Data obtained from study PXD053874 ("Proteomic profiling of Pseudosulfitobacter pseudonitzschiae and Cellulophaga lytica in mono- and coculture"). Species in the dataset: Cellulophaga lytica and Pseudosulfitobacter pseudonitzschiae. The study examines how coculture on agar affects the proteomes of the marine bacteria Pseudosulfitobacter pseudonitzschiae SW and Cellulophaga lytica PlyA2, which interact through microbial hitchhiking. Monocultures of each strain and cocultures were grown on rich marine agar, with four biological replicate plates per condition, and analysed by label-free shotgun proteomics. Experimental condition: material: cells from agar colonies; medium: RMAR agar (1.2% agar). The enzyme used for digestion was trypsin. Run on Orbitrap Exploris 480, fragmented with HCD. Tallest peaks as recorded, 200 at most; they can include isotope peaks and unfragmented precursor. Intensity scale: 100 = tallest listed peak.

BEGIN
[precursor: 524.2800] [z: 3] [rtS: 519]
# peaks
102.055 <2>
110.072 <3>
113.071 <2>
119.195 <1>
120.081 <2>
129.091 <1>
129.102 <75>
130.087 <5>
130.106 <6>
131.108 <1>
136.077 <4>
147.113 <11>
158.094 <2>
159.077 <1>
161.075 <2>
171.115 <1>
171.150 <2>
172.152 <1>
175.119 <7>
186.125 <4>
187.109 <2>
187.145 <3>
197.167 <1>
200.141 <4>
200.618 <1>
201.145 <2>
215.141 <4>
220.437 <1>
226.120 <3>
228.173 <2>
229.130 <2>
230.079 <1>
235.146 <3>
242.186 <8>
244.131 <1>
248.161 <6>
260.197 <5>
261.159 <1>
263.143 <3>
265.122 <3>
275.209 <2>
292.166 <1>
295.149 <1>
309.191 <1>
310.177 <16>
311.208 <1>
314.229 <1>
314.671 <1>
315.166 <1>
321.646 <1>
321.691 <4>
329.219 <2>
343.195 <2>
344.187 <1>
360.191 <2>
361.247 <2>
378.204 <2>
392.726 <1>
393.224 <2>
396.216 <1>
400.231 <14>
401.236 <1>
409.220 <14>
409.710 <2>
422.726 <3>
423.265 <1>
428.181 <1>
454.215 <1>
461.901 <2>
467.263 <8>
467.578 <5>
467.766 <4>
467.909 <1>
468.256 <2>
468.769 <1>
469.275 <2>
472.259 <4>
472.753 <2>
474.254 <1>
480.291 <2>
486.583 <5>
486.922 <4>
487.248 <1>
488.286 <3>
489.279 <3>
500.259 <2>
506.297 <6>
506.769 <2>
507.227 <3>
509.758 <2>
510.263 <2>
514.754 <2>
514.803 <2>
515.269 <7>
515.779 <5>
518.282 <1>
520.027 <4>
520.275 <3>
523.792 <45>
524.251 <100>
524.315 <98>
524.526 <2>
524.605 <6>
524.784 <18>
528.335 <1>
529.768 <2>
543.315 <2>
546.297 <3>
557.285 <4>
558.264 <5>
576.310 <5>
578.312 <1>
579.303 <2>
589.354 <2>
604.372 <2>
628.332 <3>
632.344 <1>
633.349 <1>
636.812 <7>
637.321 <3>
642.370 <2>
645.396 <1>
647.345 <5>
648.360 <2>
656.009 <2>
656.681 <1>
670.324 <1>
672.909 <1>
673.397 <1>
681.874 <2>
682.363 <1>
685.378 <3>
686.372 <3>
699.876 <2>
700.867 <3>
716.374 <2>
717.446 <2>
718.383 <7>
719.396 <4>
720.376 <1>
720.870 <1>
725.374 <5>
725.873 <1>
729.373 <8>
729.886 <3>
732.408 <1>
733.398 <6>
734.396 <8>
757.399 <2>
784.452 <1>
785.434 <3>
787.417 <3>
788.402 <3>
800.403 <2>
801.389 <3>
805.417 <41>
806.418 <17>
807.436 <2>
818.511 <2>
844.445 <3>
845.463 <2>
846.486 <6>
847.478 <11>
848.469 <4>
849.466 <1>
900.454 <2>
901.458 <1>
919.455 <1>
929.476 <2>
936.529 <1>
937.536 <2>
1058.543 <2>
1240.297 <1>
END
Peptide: LGKDVDVSDNKPQR
P(correct): 90%
PTMs: none
Monoisotopic mass: 1569.8111 Da
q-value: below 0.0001
Source protein: 4Fe-4S ferredoxin-type domain-containing protein (Celly_2604, F0R9S6)
Location: 33-46
Order not shown by the fragments: P12-Q13
Marked peaks:
| m/z | ion |
|---|---|
| 158.094 | y1-NH3 |
| 171.115 | b2 |
| 175.119 | y1 |
| 200.618 | y3^2 |
| 314.671 | b6^2 |
| 321.691 | y5^2 |
| 400.231 | y3 |
| 401.236 | y3 iso1 |
| 422.726 | y7^2 |
| 467.578 | y12^3 |
| 467.909 | y12^3 iso1 |
| 472.259 | y8^2 |
| 486.583 | y13^3 |
| 486.922 | y13^3 iso1 |
| 518.282 | precursor-H2O^3 |
| 528.335 | y4 |
| 529.768 | y9^2 |
| 579.303 | y10^2 |
| 628.332 | b6 |
| 636.812 | y11^2 |
| 642.370 | y5 |
| 700.867 | y12^2 |
| 720.376 | y13-H2O^2 |
| 729.373 | y13^2 |
| 757.399 | y6 |
| 844.445 | y7 |
| 929.476 | b9 |
| 1058.543 | y9 |